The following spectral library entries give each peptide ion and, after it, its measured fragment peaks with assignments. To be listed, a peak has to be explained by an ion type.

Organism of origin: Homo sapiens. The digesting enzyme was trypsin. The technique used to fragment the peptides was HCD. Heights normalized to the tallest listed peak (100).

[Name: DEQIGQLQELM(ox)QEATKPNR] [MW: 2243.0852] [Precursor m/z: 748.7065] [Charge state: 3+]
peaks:
175.120 <8> y1
186.088 <22> internal-GQ
214.156 <5> internal-QI-CO
217.083 <57> a2
240.100 <6> internal-EQ-H2O
242.150 <12> internal-QI
245.078 <65> b2
258.110 <7> internal-EQ
272.138 <3> y2-NH3
299.173 <17> internal-QIG
355.126 <13> b3-H2O
369.190 <6> y3-NH3
371.198 <4> internal-EQI
373.137 <73> b3
386.216 <100> y3
486.220 <7> b4
514.314 <18> y4
545.773 <5> y9 2+
615.363 <23> y5
666.831 <4> y11 2+
686.396 <29> y6
721.858 <7> y12-H2O 2+
730.867 <6> y12 2+
731.362 <7> y12 2+ isotope
755.413 <17> y13-CH4SO 2+
787.412 <5> y13 2+
815.442 <15> y7
847.955 <42> y15-CH4SO 2+
871.440 <5> y15-NH3 2+
879.948 <48> y15 2+
904.491 <12> y16-CH4SO 2+
936.493 <14> y16 2+
936.992 <21> y16 2+ isotope
943.502 <19> y8
1026.535 <7> y9-CH4SO
1090.536 <5> y9
1091.540 <5> y9 isotope
1139.621 <6> y10-CH4SO
1332.668 <6> y11
1396.731 <5> y12-CH4SO
Reliability: very high

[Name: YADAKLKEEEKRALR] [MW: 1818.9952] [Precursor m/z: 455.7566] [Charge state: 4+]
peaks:
136.076 <100> immonium Y
159.077 <3> internal-AD-CO
175.119 <12> y1
187.070 <3> internal-AD
200.139 <4> internal-AK
207.113 <21> a2
235.108 <7> b2
322.221 <28> y5 2+
451.264 <4> y7 2+
467.287 <14> y11 3+
490.964 <41> y12 3+
515.784 <14> y8 2+
529.307 <51> y13 3+
552.986 <76> y14 3+
579.834 <35> y9 2+
627.868 <5> y10-NH3 2+
636.377 <47> y10 2+
Reliability: very high

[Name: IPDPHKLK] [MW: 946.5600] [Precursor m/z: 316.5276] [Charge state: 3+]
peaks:
110.071 <8> immonium H
129.102 <23> y1-H2O
130.086 <10> y1-NH3
147.113 <21> y1
183.149 <2> a2
185.092 <57> internal-PD-CO
207.124 <6> internal-PH-CO
211.145 <2> b2
213.087 <94> internal-PD
235.119 <23> internal-PH
242.186 <4> y2-H2O
260.196 <13> y2
263.179 <11> y4 2+
266.161 <14> internal-HK
278.833 <5> y7 3+
303.195 <5> y5-NH3 2+
311.705 <73> y5 2+
326.170 <15> b3
344.693 <5> b6 2+
350.145 <4> internal-DPH
360.213 <2> y6-H2O 2+
363.214 <23> internal-PHK
369.220 <7> y6 2+
370.280 <2> y3-H2O
379.243 <5> internal-HKL
388.291 <22> y3
408.739 <9> y7-H2O 2+
417.745 <70> y7 2+
447.200 <4> internal-PDPH
476.297 <18> internal-PHKL
478.238 <3> internal-DPHK
507.340 <3> y4-H2O
525.350 <31> y4
575.293 <4> internal-PDPHK
622.402 <100> y5
670.369 <2> b6-H2O
688.382 <5> b6
719.425 <2> y6-H2O
720.400 <1> y6-NH3
737.430 <29> y6
Reliability: very high

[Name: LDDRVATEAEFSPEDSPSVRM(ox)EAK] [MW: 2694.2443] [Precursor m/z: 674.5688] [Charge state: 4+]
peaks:
102.055 <31> immonium E
120.081 <80> immonium F
129.102 <21> y1-H2O
130.086 <6> y1-NH3
147.113 <14> y1
173.092 <4> internal-AT
185.092 <5> internal-SP
199.107 <12> internal-PE-CO
201.087 <14> internal-EA
201.122 <5> a2
203.101 <3> internal-TE-CO
207.112 <6> internal-FS-CO
213.086 <4> internal-TE-H2O
218.150 <18> y2
227.103 <6> internal-PE
229.118 <3> b2
231.096 <5> internal-TE
235.108 <4> internal-FS
342.129 <16> internal-PED
429.161 <11> internal-SPED
441.718 <6> b8-H2O 2+
450.727 <4> b8 2+
454.550 <48> y12 3+
477.233 <3> b9-H2O 2+
483.560 <4> y13 3+
483.896 <4> y13 3+ isotope
486.242 <5> b9 2+
486.743 <6> b9 2+ isotope
510.759 <21> y9 2+
536.274 <3> y10-CH4SO 2+
541.756 <4> b10-H2O 2+
550.761 <5> b10 2+
568.273 <15> y10 2+
599.320 <4> b5
632.798 <10> y11 2+
649.322 <40> y12-CH4SO 2+
670.351 <16> b6
672.317 <5> y12-H2O 2+
681.320 <100> y12 2+
692.840 <13> y13-CH4SO 2+
715.828 <4> y13-H2O 2+
724.838 <54> y13 2+
753.387 <5> b7-H2O
766.377 <6> y14-CH4SO 2+
771.402 <6> b7
798.375 <30> y14 2+
854.387 <4> y15-NH3 2+
862.885 <11> y15 2+
869.476 <4> y8-CH4SO
898.408 <10> y16 2+
900.441 <30> b8
933.478 <6> y8
971.476 <23> b9
1071.537 <4> y10-CH4SO
1072.525 <11> a10
1100.521 <49> b10
1247.577 <5> b11
Reliability: very high